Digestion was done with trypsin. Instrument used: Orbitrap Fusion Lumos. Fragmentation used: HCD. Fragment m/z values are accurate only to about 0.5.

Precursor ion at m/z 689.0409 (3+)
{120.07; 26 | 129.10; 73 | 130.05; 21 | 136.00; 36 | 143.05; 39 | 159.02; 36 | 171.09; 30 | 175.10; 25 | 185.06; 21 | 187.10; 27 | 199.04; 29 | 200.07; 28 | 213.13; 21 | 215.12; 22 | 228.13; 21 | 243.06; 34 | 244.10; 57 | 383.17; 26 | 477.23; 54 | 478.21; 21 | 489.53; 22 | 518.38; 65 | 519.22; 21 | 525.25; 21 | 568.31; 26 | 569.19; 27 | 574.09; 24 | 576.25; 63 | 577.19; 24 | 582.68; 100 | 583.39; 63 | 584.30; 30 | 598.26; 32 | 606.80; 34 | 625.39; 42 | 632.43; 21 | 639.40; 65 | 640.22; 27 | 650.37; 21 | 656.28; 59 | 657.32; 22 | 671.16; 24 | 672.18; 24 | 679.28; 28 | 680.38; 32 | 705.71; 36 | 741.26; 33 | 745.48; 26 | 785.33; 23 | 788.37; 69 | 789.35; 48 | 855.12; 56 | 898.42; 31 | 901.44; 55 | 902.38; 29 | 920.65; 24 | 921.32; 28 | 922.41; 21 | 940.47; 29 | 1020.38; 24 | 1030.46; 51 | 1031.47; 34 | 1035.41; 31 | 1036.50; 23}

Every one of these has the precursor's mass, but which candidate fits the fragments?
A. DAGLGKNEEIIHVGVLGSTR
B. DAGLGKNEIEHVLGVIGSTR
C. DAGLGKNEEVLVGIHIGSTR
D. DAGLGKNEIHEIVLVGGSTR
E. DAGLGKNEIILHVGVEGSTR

D; DAGLGKNEIHEIVLVGGSTR. How many b and y ions does each candidate match? 12 for A, 13 for B, 9 for C, 20 for D and 11 for E.

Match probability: 99%
Annotation: y(1) +R at 175.10, y(5) at 477.23, y(6) +V at 576.25, y(8) +VL at 788.37, y(9) +I at 901.44, y(10) +E at 1030.46, y(13)(2+) +EIH at 705.71, y(16)(2+) +GKN at 855.12, y(18)(2+) +GL at 940.47, b(2) +DA at 187.10, b(3) +G at 244.10, b(7) at 656.28, b(8) +E at 785.33, b(9) +I at 898.42, b(10) +H at 1035.41, b(10)(2+) at 518.38, b(11)(2+) +E at 582.68, b(12)(2+) +I at 639.40, b(14)(2+) +VL at 745.48, b(17)(3+) +VGG at 568.31, b(6)-17 at 525.25, a(2) at 159.02, y(5)+i at 478.21, y(6)+i at 577.19, b(7)+i at 657.32, y(9)+i at 902.38, y(10)+i at 1031.47, b(10)+i at 1036.50